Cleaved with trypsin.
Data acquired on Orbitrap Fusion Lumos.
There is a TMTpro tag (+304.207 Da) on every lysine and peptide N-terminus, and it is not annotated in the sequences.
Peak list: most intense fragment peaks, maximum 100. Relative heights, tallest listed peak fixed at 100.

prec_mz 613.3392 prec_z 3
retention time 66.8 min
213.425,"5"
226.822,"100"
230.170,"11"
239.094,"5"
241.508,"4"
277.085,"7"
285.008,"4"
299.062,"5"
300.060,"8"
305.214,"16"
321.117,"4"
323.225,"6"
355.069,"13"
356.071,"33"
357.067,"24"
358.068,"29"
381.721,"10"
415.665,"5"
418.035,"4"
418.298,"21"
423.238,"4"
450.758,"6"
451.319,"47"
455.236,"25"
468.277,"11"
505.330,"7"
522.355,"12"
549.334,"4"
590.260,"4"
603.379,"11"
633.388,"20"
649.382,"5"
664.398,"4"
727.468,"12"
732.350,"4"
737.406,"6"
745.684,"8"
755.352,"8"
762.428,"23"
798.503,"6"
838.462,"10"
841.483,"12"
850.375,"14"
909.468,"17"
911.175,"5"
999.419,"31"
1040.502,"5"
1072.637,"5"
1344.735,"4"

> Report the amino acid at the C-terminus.
K = lysine.

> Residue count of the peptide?
Length: 10 residues.

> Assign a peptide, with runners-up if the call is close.
ISQEM[Oxidation]MALYK
Match probability: 99%

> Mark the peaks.
y(1)+: 451.319
b(4)+: 762.428
b(1)+: 418.298
b(3)+: 633.388
b(5)+: 909.468
cleaved tag: 305.214
y(3)+: 727.468
b(2)+: 505.330
y(4)+: 798.503
b(6)+: 1040.502

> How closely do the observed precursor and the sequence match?
The theoretical m/z is 613.3398, which gives an error of -0.9 ppm.